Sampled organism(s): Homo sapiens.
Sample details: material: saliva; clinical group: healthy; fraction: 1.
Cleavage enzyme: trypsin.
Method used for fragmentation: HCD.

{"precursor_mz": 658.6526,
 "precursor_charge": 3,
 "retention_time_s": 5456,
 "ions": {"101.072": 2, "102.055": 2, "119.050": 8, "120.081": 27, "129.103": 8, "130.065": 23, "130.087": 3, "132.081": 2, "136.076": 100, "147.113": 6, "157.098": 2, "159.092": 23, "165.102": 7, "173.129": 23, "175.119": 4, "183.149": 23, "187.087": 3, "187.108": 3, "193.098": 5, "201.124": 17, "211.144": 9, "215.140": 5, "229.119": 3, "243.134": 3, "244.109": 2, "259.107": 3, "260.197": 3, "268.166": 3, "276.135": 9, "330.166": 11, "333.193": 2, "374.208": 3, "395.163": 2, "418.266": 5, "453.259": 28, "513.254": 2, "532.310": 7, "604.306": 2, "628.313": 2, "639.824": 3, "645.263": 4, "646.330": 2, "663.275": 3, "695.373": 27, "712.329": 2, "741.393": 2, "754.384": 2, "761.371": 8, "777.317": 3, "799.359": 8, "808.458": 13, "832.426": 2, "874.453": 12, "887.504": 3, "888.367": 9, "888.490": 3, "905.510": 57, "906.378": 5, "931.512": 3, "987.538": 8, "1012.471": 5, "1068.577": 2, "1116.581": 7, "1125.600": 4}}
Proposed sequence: FQAGN(deam)GSWGYPIYNGTLK
Confidence: 0.99
Formula: C92H128N22O27
Precursor mass error: +2.0 ppm
Protein match: Plakophilin-1 (PKP1, Q13835)
Protein's organism: Homo sapiens
Precursor neutral mass: 1972.936 Da
Fragment assignments: Imm-Q = 101.072, Imm-F = 120.081, y1-H2O = 129.103, y1-NH3 = 130.087, Imm-Y = 136.076, y1 = 147.113, Imm-W = 159.092, int PI-CO = 183.149, y4-NH3(2+) = 201.124, int PI = 211.144, int TL = 215.140, int WG = 244.109, b2-NH3 = 259.107, y2 = 260.197, b2 = 276.135, int YPI = 374.208, y4 = 418.266, y8(2+) = 453.259, y5 = 532.310, b7-H2O = 645.263, b7 = 663.275, y6 = 695.373, y7 = 808.458, y8-H2O = 887.504, b9-H2O = 888.367, y8-NH3 = 888.490, y8 = 905.510, b9 = 906.378, y9 = 1068.577, y10 = 1125.600